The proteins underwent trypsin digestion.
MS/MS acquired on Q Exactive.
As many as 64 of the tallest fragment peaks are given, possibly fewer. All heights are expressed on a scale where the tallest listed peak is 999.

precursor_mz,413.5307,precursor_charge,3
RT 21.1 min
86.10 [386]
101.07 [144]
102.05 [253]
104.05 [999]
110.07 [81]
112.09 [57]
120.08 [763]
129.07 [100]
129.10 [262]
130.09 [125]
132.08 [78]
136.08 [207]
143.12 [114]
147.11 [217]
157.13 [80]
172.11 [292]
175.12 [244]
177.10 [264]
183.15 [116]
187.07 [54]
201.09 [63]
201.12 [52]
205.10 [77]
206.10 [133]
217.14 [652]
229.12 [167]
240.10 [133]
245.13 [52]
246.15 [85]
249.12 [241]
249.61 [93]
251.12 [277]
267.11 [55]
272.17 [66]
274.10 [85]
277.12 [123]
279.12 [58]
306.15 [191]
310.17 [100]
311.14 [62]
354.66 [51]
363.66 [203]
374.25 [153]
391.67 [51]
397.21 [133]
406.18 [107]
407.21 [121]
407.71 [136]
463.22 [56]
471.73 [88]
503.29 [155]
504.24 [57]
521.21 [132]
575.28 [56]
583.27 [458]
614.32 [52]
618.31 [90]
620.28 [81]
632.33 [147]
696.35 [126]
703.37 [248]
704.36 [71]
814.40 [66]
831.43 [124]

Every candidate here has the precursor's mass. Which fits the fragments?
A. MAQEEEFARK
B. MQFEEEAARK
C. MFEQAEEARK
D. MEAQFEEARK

C, peptide MFEQAEEARK.

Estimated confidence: 0.99
Annotated peaks: 147.11 = y1 | 374.25 = y3 | 503.29 = y4 | 632.33 = y5 | 703.37 = y6 | 831.43 = y7 | 279.12 = b2 | 129.10 = y1-H2O | 130.09 = y1-NH3 | 614.32 = y5-H2O | 814.40 = y7-NH3 | 407.21 = y7-H2O++ | 407.71 = y7-NH3++ | 471.73 = y8-H2O++ | 251.12 = a2 | 101.07 = imm. Q | 102.05 = imm. E | 104.05 = imm. M | 112.09 = imm. R-NH3 | 120.08 = imm. F